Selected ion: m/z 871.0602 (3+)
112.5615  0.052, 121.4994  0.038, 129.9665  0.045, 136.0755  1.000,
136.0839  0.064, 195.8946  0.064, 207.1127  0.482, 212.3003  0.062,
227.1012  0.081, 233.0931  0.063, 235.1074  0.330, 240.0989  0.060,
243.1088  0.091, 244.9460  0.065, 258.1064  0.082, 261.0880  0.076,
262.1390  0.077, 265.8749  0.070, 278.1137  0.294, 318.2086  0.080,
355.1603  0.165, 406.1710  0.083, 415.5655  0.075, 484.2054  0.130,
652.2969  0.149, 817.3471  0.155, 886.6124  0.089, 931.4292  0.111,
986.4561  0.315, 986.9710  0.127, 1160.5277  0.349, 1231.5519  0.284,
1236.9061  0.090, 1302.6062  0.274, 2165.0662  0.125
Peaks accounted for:
* 136.0755 = Imm-Y
* 207.1127 = a2
* 227.1012 = int PE
* 233.0931 = int ME-CO
* 235.1074 = b2
* 240.0989 = int EQ-H2O
* 243.1088 = int NQ
* 258.1064 = int EQ
* 261.0880 = int ME
* 262.1390 = y2
* 278.1137 = int YN
* 355.1603 = int QPE
* 406.1710 = int YNQ
* 484.2054 = int PEQE
* 817.3471 = y7
* 986.4561 = y18++
* 1160.5277 = y10
* 1231.5519 = y11
* 1302.6062 = y12
Leading candidate: AYYNQPEQESVAAETLGTHMEDK
Estimated confidence: 90%
Molecular formula: C111H167N29O42S
Calculated monoisotopic mass: 2610.1544 Da
Protein match: Fc receptor-like protein 1 (FCRL1, Q96LA6)
Position in protein: 384-406

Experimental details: Taxon: Homo sapiens. Fragmentation by HCD.